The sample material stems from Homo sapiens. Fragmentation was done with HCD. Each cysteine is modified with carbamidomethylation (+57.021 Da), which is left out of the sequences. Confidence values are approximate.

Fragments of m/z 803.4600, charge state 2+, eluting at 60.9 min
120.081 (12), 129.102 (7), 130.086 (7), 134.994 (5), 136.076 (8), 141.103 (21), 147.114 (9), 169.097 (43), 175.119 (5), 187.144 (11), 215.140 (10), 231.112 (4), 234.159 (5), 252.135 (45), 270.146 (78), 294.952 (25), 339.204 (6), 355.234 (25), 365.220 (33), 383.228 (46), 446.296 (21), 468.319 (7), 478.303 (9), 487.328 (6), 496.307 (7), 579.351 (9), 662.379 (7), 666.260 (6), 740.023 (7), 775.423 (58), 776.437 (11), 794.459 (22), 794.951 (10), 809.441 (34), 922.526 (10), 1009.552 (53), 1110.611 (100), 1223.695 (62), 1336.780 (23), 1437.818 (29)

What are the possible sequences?
PATILTSLFTDSLVK
Match confidence: 99%
Close rivals: none found

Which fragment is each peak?
y10 1110.611, b3 270.146, y11 1223.695, y9 1009.552, b4 383.228, b3-H2O 252.135, b2 169.097, y7 809.441, b4-H2O 365.220, y13 1437.818, a4 355.234, y12 1336.780, precursor-H2O²⁺ 794.459, y4 446.296, a2 141.103, imm(F) 120.081, TI-CO internal 187.144, y8 922.526, precursor-NH3²⁺ 794.951, TI internal 215.140, y1 147.114, b5-H2O 478.303, b6-H2O 579.351, a5 468.319, b5 496.307, y1-H2O 129.102, y1-NH3 130.086, y6 662.379